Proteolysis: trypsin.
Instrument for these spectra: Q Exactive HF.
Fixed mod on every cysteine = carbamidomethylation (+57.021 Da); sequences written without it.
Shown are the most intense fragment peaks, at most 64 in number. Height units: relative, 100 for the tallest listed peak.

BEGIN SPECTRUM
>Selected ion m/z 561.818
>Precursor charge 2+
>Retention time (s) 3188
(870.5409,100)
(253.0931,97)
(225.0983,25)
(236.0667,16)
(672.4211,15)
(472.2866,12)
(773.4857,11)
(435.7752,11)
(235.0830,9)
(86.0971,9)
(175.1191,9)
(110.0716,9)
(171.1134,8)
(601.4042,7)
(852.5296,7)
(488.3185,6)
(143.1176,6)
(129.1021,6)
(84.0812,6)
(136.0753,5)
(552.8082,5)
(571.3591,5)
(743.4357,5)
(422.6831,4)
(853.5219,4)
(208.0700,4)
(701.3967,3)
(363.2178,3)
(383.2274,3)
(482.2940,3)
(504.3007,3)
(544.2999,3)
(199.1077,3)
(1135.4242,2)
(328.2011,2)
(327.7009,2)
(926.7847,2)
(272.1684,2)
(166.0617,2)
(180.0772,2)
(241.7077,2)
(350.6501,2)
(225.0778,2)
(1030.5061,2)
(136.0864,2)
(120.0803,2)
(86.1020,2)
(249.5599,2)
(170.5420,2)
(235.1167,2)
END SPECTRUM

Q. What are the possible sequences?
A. DHPTALVLTR
Chance of being right: 99%

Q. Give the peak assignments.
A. 870.5409 y8; 253.0931 b2; 225.0983 a2; 773.4857 y7; 435.7752 y8²⁺; 235.0830 b2-H2O; 86.0971 Imm-L/I; 175.1191 y1; 110.0716 Imm-H; 171.1134 int(PT-CO); 601.4042 y5; 852.5296 y8-H2O; 488.3185 y4; 552.8082 p-H2O²⁺; 853.5219 y8-NH3; 383.2274 int(PTAL); 482.2940 int(PTALV); 504.3007 y9²⁺; 199.1077 int(PT); 235.1167 int(HP)

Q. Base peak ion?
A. The annotation at m/z 870.5409 is y8, which stands for the last 8 residues (PTALVLTR), charge 1+.

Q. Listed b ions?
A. b2.

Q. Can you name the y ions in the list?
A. y1, y4, y5, y7, y8 and y9.

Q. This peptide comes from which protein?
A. Transketolase (BATR1942_06975, A0ABM5LWU4), residues 511 to 520.